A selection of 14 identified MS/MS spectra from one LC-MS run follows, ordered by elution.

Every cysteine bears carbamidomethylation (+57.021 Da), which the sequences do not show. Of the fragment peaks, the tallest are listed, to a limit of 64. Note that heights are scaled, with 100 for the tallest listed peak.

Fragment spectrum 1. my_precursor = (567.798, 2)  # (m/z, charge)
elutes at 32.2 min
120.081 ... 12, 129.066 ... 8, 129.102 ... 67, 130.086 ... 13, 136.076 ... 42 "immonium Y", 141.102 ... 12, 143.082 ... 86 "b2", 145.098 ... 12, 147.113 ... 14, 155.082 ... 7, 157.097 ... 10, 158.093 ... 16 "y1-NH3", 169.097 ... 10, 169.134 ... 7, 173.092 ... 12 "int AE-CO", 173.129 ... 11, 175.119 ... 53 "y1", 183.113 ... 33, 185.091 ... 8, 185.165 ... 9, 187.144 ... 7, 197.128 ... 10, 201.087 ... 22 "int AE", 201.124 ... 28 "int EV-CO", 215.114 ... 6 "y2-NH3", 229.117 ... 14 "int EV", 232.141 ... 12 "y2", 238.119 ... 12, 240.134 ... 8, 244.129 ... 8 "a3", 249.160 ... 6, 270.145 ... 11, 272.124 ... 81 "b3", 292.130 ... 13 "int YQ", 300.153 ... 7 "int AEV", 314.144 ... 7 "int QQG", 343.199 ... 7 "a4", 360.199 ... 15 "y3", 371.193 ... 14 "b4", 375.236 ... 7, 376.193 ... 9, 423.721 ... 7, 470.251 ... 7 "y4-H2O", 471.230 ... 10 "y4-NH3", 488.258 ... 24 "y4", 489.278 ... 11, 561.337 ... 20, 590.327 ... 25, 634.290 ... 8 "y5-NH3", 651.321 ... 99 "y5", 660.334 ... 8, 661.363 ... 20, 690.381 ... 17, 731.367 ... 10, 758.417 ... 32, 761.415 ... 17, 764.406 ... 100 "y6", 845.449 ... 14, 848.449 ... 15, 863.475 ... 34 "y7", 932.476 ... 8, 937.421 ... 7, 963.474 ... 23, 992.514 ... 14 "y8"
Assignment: AAEVIYQQGR - almost certain

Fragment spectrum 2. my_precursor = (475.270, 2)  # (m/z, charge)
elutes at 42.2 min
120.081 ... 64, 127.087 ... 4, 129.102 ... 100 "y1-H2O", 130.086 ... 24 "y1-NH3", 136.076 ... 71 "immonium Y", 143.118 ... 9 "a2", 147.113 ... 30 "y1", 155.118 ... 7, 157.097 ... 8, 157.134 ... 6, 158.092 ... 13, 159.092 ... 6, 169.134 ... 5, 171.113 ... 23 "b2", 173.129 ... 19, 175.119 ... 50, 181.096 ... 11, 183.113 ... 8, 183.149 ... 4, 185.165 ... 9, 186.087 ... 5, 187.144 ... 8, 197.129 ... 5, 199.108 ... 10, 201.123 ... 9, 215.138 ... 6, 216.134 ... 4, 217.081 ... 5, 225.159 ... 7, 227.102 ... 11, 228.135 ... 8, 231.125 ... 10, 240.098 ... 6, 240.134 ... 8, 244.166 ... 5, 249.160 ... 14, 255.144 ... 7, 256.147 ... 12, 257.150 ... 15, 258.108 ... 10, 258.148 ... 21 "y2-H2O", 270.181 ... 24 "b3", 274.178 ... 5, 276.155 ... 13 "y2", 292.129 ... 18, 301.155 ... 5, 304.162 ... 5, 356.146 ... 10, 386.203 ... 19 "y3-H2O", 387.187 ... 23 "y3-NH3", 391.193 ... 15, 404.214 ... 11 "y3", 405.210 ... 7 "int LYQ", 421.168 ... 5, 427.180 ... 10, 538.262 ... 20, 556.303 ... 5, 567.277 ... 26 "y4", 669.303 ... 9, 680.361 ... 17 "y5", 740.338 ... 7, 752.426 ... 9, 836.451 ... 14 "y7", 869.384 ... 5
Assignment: IGVLYQEK - almost certain
Likely co-fragmented peptide: LSKPEEAMFSER (3+, m/z 475.23): 175.119 (y1), 201.123 (b2), 304.162 (y2), 391.193 (y3), 538.262 (y4), 669.303 (y5), 740.338 (y6), 869.384 (y7)

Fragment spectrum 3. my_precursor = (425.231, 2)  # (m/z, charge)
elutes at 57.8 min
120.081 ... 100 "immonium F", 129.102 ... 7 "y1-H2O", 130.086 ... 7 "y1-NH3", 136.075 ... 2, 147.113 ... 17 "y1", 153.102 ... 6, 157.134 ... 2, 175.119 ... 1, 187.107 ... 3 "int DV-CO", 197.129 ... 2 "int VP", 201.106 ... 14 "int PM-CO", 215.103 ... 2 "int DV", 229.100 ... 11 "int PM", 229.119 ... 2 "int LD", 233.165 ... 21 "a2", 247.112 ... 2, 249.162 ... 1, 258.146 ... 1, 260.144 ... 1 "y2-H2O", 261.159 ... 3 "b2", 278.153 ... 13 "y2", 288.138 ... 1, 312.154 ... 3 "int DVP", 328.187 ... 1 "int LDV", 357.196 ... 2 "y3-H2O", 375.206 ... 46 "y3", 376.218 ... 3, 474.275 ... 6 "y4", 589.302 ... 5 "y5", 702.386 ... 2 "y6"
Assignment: FLDVPMK - almost certain

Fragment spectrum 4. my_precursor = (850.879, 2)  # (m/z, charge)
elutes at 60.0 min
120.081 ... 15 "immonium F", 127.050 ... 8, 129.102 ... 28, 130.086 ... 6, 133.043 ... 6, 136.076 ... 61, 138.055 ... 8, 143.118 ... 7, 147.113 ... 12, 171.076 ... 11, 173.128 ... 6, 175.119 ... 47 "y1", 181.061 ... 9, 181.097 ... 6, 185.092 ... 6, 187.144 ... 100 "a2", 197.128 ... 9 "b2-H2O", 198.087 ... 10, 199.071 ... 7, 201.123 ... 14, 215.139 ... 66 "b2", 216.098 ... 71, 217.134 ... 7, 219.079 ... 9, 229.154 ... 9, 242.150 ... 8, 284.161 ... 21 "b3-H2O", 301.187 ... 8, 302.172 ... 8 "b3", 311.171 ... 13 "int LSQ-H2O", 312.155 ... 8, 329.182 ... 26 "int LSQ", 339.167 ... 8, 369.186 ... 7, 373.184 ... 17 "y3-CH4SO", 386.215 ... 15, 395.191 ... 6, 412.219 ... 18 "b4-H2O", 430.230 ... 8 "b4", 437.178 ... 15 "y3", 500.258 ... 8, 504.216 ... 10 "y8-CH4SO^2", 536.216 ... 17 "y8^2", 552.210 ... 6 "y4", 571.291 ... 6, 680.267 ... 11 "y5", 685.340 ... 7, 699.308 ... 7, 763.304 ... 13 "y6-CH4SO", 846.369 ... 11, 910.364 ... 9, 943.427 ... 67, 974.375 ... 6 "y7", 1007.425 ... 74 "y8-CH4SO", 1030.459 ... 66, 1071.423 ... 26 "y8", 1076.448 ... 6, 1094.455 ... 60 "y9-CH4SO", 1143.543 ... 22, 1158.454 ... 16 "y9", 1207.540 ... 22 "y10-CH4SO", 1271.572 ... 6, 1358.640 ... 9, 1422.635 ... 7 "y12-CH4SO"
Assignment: TLSQLSPFM(+15.99)QDM(+15.99)DR - highly likely

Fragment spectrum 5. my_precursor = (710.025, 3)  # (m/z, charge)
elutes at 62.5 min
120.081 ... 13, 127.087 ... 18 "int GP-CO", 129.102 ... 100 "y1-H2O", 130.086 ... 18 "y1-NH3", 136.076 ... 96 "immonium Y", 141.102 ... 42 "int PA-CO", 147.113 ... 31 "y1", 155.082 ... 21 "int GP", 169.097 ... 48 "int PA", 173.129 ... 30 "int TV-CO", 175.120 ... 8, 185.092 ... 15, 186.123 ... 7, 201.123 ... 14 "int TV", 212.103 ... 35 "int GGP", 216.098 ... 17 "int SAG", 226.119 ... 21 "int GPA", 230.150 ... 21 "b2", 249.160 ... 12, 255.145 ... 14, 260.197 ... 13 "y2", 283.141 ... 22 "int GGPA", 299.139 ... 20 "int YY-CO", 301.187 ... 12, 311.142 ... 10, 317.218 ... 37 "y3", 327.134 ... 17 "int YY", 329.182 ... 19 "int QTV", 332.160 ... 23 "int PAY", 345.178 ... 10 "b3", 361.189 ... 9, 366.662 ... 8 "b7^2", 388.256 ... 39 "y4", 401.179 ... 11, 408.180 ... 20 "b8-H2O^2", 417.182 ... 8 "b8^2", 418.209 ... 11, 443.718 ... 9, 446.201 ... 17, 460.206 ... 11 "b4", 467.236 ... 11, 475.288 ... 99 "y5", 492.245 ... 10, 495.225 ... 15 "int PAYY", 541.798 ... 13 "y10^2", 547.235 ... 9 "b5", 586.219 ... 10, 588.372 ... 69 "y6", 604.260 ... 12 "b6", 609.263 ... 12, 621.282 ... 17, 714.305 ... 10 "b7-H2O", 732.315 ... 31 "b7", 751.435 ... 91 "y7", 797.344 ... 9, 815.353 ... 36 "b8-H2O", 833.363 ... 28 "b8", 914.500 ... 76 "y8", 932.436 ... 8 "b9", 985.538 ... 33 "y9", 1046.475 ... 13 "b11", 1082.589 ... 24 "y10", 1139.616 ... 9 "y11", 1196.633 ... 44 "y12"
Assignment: TKDDSGQTVGGPAYYISAGLK - almost certain

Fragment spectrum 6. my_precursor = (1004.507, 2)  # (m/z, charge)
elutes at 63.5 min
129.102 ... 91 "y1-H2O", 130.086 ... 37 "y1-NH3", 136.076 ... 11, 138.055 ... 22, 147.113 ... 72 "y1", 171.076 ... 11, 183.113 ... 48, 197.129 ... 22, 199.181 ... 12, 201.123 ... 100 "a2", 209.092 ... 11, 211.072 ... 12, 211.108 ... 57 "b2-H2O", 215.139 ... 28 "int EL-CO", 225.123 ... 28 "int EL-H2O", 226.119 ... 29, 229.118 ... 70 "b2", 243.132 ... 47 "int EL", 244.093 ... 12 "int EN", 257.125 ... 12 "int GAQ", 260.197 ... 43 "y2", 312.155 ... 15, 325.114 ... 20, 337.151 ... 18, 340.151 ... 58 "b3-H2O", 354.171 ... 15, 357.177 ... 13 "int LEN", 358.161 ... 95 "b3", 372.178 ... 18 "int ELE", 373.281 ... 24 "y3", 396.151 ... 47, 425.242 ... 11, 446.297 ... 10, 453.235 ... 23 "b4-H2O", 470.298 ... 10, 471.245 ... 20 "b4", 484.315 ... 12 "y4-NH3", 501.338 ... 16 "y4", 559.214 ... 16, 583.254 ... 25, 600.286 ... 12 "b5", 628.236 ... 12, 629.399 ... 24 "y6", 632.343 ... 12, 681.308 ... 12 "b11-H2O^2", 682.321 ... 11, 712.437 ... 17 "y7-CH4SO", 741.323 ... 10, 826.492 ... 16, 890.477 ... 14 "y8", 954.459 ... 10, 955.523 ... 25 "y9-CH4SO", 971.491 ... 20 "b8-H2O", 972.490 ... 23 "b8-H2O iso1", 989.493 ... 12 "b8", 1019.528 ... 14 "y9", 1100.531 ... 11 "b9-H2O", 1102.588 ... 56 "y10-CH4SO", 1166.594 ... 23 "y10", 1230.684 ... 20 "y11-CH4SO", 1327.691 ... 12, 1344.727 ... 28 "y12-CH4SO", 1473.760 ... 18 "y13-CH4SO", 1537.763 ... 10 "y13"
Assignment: EVELENKFENM(+15.99)GAQLLK - almost certain

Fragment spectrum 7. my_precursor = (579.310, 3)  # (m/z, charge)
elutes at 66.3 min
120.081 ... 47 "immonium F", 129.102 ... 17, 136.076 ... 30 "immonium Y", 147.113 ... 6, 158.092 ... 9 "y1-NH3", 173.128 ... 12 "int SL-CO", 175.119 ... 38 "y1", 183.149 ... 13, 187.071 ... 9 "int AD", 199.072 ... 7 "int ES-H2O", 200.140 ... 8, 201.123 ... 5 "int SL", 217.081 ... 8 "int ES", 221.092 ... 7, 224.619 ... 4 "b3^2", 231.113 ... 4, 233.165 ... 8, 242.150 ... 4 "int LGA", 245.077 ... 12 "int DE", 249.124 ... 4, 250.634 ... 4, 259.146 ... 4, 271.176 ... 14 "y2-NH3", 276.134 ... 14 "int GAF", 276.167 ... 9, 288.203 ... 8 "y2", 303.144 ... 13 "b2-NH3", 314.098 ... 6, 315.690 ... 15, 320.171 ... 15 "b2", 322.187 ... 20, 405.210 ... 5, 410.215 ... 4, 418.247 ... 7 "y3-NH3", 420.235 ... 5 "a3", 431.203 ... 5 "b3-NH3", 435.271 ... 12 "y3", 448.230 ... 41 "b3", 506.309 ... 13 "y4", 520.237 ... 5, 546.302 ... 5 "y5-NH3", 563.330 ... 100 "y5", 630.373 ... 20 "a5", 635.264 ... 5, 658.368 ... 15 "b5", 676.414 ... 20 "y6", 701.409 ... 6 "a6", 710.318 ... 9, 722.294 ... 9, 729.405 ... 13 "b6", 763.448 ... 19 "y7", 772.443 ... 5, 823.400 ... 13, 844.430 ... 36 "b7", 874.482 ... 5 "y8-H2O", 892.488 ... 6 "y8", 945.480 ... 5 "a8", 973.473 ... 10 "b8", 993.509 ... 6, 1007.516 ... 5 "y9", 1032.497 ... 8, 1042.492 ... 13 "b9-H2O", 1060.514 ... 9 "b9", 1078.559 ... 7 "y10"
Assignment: YRQPIADESLGAFIR - almost certain

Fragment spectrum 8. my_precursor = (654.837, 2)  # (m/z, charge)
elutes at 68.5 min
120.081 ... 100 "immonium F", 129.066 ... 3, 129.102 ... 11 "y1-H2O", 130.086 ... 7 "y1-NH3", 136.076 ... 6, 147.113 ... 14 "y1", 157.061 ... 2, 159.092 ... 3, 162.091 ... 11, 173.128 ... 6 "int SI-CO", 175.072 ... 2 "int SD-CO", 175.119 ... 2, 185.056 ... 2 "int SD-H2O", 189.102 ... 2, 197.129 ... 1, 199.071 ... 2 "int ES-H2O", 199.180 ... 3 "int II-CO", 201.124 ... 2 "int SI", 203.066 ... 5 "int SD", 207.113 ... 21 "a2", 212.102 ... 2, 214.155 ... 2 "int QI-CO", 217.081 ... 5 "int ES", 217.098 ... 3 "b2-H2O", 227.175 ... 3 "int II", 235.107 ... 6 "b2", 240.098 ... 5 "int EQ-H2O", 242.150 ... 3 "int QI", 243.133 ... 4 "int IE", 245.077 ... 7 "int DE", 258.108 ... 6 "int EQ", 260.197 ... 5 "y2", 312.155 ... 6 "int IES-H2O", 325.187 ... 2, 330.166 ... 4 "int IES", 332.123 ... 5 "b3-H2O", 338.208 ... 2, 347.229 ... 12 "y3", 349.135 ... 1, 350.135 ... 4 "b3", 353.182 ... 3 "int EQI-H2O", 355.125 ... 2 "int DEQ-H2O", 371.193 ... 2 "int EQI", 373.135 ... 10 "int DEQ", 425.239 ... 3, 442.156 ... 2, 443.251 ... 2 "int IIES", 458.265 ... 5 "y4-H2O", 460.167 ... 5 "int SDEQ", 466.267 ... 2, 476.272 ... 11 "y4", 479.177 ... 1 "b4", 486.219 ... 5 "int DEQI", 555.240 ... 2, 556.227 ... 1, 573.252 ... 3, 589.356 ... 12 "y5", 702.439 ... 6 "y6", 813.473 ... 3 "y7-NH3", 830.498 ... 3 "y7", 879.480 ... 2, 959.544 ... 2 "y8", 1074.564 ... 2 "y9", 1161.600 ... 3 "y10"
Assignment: FSDEQIIESIK - almost certain

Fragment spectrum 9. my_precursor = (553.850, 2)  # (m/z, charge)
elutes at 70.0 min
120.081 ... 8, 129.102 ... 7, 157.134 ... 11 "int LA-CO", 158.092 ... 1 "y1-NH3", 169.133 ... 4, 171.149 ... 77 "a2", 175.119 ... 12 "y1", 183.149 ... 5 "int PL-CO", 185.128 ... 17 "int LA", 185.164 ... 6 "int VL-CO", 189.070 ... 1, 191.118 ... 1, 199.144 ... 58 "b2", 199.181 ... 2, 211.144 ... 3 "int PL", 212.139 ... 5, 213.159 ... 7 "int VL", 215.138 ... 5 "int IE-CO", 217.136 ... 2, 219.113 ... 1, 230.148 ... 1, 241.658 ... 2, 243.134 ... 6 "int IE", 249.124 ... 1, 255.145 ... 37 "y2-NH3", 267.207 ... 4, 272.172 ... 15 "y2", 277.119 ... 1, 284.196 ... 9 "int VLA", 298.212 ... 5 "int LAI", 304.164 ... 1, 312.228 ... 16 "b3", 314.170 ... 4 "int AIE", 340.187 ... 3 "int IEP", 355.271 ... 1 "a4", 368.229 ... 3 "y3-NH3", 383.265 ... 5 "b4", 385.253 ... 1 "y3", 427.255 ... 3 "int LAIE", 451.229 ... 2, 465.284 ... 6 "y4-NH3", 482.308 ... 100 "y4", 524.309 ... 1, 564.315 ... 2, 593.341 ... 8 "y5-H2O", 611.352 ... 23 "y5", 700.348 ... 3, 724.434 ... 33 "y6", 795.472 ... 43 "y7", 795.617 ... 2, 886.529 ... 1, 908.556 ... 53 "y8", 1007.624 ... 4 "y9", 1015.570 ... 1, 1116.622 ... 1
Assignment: VVLAIEPLPR - almost certain

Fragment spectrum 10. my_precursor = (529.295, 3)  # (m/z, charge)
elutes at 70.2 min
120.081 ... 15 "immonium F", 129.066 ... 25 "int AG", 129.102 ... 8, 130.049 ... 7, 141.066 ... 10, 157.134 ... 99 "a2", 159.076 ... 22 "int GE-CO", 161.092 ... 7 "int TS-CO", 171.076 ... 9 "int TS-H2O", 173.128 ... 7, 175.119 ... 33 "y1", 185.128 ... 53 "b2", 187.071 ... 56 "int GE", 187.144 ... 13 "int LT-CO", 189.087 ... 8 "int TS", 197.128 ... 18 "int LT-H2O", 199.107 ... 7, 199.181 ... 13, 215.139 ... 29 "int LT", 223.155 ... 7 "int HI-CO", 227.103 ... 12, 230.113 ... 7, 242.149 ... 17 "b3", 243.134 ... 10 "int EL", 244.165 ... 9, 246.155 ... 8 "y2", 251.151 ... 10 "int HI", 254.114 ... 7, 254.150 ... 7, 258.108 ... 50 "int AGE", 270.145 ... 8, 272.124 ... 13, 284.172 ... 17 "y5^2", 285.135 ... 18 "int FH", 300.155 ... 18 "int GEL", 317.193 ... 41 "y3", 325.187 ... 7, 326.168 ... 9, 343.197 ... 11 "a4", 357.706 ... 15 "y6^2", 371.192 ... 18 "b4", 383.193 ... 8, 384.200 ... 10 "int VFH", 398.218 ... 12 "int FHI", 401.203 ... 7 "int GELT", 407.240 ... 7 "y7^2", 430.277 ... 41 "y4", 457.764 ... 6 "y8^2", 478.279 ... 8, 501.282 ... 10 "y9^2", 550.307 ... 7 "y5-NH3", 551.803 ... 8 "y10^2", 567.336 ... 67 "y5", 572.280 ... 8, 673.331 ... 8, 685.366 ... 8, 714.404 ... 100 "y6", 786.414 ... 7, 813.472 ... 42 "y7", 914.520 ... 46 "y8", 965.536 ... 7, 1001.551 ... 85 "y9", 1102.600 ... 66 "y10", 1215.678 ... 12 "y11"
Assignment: IAGELTSTVFHIAAR - almost certain

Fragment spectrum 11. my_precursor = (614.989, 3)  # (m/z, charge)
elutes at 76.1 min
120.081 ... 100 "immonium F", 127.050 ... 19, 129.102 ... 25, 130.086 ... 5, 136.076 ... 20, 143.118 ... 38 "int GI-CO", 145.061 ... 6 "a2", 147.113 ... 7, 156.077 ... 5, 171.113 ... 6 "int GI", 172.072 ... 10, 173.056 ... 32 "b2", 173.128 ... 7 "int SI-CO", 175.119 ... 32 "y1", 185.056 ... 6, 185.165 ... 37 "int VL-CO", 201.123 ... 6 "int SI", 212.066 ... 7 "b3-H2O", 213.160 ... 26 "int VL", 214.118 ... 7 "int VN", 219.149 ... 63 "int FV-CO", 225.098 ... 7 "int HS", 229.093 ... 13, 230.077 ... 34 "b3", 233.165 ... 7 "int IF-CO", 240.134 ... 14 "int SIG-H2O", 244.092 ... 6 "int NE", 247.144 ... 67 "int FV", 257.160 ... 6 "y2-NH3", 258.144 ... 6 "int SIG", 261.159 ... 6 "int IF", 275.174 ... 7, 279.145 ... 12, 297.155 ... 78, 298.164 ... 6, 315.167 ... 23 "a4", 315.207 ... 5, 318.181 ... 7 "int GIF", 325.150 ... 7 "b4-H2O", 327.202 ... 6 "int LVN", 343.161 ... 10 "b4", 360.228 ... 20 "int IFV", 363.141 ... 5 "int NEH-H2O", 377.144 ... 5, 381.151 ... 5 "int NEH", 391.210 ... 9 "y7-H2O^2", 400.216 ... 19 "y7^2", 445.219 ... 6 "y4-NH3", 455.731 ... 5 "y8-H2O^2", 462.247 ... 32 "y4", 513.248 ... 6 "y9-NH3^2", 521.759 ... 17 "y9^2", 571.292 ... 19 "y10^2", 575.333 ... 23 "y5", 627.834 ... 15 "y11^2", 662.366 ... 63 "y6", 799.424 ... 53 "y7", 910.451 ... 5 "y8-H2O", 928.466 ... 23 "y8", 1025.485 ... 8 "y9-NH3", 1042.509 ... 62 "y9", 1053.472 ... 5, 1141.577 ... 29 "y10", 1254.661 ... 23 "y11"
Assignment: GDGIFVLVNEHSIGMVR - almost certain

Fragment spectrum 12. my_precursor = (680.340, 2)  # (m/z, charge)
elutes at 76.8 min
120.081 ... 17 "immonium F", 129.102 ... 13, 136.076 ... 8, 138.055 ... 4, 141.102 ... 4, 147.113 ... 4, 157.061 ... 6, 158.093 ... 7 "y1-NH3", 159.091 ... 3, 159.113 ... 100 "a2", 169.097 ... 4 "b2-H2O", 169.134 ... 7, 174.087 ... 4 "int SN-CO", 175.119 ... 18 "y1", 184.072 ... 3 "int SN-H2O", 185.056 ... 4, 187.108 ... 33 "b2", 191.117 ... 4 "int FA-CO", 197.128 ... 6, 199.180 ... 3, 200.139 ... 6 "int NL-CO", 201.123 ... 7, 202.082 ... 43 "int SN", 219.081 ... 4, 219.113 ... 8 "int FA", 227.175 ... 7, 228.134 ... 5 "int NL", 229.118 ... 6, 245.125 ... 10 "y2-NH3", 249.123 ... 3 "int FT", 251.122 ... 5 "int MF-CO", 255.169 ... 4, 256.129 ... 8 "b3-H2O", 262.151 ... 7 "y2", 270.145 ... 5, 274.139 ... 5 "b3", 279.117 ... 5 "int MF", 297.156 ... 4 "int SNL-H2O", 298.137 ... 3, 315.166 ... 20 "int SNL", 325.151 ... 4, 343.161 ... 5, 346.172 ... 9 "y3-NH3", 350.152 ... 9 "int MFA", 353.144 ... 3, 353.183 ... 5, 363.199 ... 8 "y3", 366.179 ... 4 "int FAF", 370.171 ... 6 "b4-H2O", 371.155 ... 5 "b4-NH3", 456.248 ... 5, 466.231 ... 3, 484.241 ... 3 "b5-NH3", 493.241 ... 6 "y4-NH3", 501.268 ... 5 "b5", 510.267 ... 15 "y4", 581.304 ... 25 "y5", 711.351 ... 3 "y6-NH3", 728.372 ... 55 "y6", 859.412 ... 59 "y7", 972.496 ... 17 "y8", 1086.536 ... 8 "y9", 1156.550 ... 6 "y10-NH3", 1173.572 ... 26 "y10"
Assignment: SVSNLMFAFTSR - almost certain

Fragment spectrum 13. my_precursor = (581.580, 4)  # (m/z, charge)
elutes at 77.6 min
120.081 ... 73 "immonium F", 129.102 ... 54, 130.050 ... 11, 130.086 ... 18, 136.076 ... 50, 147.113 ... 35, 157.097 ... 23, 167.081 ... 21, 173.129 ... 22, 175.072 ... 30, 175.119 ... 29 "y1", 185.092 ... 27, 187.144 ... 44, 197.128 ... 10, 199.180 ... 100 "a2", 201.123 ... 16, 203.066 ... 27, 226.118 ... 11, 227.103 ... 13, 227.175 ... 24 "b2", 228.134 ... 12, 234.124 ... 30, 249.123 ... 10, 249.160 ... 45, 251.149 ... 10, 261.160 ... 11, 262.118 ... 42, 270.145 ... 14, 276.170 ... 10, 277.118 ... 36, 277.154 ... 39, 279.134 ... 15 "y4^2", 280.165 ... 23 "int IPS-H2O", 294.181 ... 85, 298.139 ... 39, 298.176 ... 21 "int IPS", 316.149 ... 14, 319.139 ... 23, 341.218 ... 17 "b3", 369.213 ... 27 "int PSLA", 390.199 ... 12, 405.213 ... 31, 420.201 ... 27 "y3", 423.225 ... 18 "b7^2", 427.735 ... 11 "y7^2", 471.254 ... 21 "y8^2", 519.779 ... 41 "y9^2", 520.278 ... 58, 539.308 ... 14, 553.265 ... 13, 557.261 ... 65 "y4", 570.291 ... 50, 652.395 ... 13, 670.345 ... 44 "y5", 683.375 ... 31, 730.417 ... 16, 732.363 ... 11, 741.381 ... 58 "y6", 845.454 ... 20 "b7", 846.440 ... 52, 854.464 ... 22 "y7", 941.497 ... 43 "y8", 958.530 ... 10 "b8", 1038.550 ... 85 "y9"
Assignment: LINFDKNLLTIPSLAIHMNR - almost certain

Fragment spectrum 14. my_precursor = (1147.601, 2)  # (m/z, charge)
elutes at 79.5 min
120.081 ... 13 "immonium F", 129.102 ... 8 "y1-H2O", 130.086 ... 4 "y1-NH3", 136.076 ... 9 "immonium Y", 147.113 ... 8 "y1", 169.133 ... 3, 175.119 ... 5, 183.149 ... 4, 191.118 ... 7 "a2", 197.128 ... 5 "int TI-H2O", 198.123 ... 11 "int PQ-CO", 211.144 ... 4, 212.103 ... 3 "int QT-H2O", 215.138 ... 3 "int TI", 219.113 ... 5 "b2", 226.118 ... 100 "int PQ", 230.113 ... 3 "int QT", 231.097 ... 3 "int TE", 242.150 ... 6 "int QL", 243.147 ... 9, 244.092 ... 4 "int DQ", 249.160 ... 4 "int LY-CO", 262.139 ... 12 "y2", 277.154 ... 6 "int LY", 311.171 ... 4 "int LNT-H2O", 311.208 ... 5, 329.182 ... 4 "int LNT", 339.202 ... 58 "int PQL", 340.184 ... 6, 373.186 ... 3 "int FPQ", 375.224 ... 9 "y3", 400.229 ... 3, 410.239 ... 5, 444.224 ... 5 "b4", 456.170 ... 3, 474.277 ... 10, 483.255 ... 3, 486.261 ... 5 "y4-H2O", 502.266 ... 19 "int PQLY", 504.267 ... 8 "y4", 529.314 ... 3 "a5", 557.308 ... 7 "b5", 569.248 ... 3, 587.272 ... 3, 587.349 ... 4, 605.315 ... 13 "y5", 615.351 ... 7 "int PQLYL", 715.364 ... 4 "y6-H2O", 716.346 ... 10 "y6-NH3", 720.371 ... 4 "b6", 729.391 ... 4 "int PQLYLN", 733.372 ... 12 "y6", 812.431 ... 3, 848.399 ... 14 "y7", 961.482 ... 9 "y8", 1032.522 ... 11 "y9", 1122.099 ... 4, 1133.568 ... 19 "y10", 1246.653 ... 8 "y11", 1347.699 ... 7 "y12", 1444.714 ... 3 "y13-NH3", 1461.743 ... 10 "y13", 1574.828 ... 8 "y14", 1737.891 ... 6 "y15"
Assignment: AFPQLYLNTITALDQTEIDK - almost certain

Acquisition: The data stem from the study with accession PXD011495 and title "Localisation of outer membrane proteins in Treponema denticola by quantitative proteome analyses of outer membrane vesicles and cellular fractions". Sample species: Treponema denticola ATCC 35405. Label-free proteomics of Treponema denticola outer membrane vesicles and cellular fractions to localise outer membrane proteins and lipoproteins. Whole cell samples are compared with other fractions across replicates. Experimental condition: strain: ATCC 35405. The protease here was trypsin. Run on Q Exactive.